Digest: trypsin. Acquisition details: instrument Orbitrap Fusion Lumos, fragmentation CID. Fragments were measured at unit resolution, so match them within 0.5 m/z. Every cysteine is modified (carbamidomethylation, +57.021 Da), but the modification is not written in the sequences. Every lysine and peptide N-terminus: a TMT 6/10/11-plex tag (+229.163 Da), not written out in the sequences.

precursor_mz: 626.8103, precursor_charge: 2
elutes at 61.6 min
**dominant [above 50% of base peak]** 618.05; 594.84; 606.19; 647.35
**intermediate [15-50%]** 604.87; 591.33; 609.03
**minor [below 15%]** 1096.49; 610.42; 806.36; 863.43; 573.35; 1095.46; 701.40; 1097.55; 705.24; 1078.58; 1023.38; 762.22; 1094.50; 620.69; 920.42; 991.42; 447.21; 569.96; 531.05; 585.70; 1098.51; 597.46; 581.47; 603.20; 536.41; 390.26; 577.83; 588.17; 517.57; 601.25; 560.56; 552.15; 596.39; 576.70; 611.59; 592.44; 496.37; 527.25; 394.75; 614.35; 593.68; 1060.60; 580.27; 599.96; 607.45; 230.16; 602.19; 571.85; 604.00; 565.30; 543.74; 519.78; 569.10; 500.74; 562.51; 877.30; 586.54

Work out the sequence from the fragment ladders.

The neutral mass of the precursor (m/z 626.8103, 2+) is 1251.606 Da.

Beginning at water plus a proton (19.018), read the y ions from the C-terminus:
y ion 447.21: +428.19 = a gap (could be A + K(+229.16), in either order)
y ion 647.35: +200.14 = a gap (could be A + E, or L/I + S, or T + V, in either order)
y ion 762.22: +114.87 = D
y ion 863.43: +101.21 = T
Last y ion to whole peptide (MH+): 389.18 = C(+57.02) with the terminal +229.16

b ladder from the N-terminus, baseline proton = 1.007:
b1 390.26: +389.25 = C(+57.02) with the terminal +229.16
b3 606.19: +215.93 = a gap (could be D + T, or E + S, in either order)
b4 705.24: +99.05 = V
b5 806.36: +101.12 = T
b6 920.42: +114.06 = N
b7 991.42: +71.00 = A
b8 1078.58: +87.16 = S
Whole peptide (MH+, less water) minus the last b ion: 156.02 = R

The spectrum is assigned to CTDVTNASR, calculated mass 1251.608 Da.

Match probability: 99%
Fragment matches: 390.26 b1, 447.21 y4, 588.17 b3-H2O, 606.19 b3, 618.05 precursor-H2O 2+, 647.35 y6, 705.24 b4, 762.22 y7, 806.36 b5, 863.43 y8, 920.42 b6, 991.42 b7, 1078.58 b8